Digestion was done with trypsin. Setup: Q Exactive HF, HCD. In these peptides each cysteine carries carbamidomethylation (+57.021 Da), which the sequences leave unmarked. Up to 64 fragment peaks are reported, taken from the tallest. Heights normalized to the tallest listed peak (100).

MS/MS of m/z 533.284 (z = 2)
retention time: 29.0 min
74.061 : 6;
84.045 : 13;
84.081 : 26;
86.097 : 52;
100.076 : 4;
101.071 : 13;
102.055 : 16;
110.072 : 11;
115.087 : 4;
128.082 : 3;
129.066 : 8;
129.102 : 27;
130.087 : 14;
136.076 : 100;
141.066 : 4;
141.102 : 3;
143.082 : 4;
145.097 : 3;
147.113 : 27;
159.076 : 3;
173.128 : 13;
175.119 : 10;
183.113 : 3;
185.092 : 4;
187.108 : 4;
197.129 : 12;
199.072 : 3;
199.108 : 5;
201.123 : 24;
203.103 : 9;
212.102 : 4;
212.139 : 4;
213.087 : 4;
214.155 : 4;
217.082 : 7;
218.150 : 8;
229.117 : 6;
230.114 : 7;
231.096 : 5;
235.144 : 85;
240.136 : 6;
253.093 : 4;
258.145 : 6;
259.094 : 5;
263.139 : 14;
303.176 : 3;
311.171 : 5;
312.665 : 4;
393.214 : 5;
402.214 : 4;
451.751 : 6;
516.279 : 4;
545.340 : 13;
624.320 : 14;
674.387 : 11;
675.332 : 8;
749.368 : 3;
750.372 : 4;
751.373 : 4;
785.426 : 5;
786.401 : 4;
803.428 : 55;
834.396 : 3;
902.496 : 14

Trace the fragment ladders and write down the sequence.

For precursor m/z 533.284 and charge 2+: neutral mass 1064.553 Da.

From a start of water plus a proton (19.018), the y ions read from the C-terminal end:
y1 147.113: +128.095 = K
y(n) 545.340: +398.227 = an unread stretch
y(n) 674.387: +129.047 = E
y(n) 803.428: +129.041 = E
y(n) 902.496: +99.068 = V
The whole peptide (MH+) lies 163.06 above the last y ion, matching Y

These singly charged ions give only part of the sequence: YVEE[398.227]K.

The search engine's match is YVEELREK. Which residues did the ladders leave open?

LRE weighs 398.228, for the gap of 398.227.
Total: 1064.550 Da calculated, 1064.553 Da from the precursor.

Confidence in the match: 99%
Assigned peaks: y1+ = 147.113, y4+ = 545.340, y5+ = 674.387, y6+ = 803.428, y6++ = 402.214, y7+ = 902.496, y7++ = 451.751, b2+ = 263.139, y1-H2O+ = 129.102, y1-NH3+ = 130.087, y2-H2O+ = 258.145, y6-NH3+ = 786.401, y6-H2O++ = 393.214, a2+ = 235.144, int(VE-CO) = 201.123, int(VE) = 229.117, int(EE-CO) = 231.096, int(EE) = 259.094, imm(E-H2O) = 84.045, imm(K-NH3) = 84.081, imm(L/I) = 86.097, imm(E) = 102.055, imm(Y) = 136.076